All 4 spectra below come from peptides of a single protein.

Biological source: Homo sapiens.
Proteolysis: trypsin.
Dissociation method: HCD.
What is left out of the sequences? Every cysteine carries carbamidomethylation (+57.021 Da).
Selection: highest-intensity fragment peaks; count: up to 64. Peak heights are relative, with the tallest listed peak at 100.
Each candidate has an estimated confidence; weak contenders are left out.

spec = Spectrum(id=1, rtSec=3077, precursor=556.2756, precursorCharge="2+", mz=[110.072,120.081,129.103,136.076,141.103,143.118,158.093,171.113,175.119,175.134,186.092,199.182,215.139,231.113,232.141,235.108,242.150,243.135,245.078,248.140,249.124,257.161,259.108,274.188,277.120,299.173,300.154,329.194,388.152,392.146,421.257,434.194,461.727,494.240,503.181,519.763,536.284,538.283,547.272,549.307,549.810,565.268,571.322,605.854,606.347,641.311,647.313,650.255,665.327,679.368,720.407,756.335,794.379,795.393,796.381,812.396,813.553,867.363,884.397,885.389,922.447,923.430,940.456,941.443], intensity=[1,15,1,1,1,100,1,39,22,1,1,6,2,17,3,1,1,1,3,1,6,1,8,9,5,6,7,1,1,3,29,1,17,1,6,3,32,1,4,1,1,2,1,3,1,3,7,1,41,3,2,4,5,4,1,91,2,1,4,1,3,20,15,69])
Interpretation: GIQ(+0.98)FEDFVR (strong, 85%); else GIQFEDFVR with an M+1 precursor (very weak, 15%)
The extra dalton could be deamidation or an isotope peak.
Assignments for the leading candidate: y1 +R (175.119); y2 +V (274.188); y3 +F (421.257); y4 +D (536.284); y5 +E (665.327); y6 +F (812.396); y7 +Q(+0.98) (941.443); b2 +GI (171.113); b3 +Q(+0.98) (300.154); y1-NH3 (158.093); y2-NH3 (257.161); y5-H2O (647.313); y6-H2O (794.379); y7-H2O (923.430); a2 (143.118); prec-H2O++ (547.272); int. IQ(+0.98)-CO (215.139); int. IQ(+0.98) (243.135); int. ED (245.078); int. Q(+0.98)F-CO (249.124); int. Q(+0.98)F (277.120); int. FED (392.146); F immonium (120.081)

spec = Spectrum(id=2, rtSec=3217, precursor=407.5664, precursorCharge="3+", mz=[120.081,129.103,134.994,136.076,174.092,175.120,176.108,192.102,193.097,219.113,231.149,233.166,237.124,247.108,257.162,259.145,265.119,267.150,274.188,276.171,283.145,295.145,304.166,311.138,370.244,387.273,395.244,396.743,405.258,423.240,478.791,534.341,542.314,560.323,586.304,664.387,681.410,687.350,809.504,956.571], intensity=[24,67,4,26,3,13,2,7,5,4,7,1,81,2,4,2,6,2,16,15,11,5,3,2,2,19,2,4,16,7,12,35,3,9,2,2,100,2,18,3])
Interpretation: TYFKFFIVR (very strong, 99%)
Assignments: y1 +R (175.120); y2 +V (274.188); y3 +I (387.273); y4 +F (534.341); y5 +F (681.410); y6 +K (809.504); y6++ (405.258); y7 +F (956.571); y7++ (478.791); y8++ +Y (560.323); b2 +TY (265.119); b5 +FKF (687.350); y2-NH3 (257.162); y3-NH3 (370.244); y5-NH3 (664.387); y6-NH3++ (396.743); b2-H2O (247.108); a2 (237.124); int. FF-CO (267.150); int. FK (276.171); int. YF-CO (283.145); int. FF (295.145); int. YF (311.138); int. FKF (423.240); int. YFKF (586.304); F immonium (120.081); Y immonium (136.076)

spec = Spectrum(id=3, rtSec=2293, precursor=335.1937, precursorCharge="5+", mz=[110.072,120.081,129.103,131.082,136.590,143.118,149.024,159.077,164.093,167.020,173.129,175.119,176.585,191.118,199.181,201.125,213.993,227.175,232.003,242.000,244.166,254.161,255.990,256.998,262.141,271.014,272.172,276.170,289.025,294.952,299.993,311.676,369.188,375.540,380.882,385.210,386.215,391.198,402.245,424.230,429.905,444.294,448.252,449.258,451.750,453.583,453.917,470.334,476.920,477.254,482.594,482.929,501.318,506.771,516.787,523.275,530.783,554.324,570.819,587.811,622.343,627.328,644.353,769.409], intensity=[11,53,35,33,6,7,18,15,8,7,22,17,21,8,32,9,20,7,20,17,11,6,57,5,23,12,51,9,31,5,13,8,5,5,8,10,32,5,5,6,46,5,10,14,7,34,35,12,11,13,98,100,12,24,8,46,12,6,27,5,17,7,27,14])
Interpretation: LISAFKDKFVHNPR (very strong, 99%)
Assignments: y1 +R (175.119); y2 +P (272.172); y2++ (136.590); y3 +N (386.215); y4 +H (523.275); y4++ (262.141); y5 +V (622.343); y5++ (311.676); y6 +F (769.409); y6++ (385.210); y7++ +K (449.258); y8++ +D (506.771); y9++ +K (570.819); y9+++ (380.882); y10++ +F (644.353); y10+++ (429.905); y11+++ +A (453.583); y12+++ +S (482.594); b2 +LI (227.175); y2-H2O (254.161); y3-NH3 (369.188); a2 (199.181); int. SA-CO (131.082); int. SA (159.077); int. IS-CO (173.129); int. IS (201.125); int. FK (276.170); int. FKD (391.198); H immonium (110.072); F immonium (120.081); y11+++ M+1 (453.917); y12+++ M+1 (482.929)

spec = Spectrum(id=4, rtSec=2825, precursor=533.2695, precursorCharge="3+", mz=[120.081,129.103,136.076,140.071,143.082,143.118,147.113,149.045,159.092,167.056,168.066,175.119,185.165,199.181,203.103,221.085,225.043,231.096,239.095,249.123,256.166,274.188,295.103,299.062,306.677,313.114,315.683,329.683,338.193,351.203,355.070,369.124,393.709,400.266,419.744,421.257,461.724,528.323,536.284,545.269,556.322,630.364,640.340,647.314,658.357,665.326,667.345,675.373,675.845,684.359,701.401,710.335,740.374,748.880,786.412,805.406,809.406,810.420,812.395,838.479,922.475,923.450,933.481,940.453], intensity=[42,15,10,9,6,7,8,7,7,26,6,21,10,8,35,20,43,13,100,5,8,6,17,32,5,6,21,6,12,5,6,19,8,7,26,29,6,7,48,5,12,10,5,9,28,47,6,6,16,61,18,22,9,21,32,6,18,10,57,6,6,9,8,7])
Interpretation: TETRGIQFEDFVR (strong, 90%)
Assignments: y1 +R (175.119); y2 +V (274.188); y3 +F (421.257); y4 +D (536.284); y5 +E (665.326); y6 +F (812.395); y7 +Q (940.453); y11++ (684.359); y12++ +E (748.880); b2 +TE (231.096); b5 +TRG (545.269); b6 +I (658.357); b6++ (329.683); b7 +Q (786.412); b7++ (393.709); b8 +F (933.481); y5-H2O (647.314); y7-H2O++ (461.724); y11-NH3++ (675.845); b6-H2O (640.340); a2 (203.103); F immonium (120.081)

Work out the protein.
Carbohydrate sulfotransferase 10 (CHST10, O43529).

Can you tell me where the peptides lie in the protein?
TYFKFFIVR (181-189), LISAFKDKFVHNPR (195-208), TETRGIQFEDFVR (230-242), GIQFEDFVR (234-242).

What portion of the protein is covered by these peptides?
Of the 356 residues in the protein, the peptides cover 36, or 10%.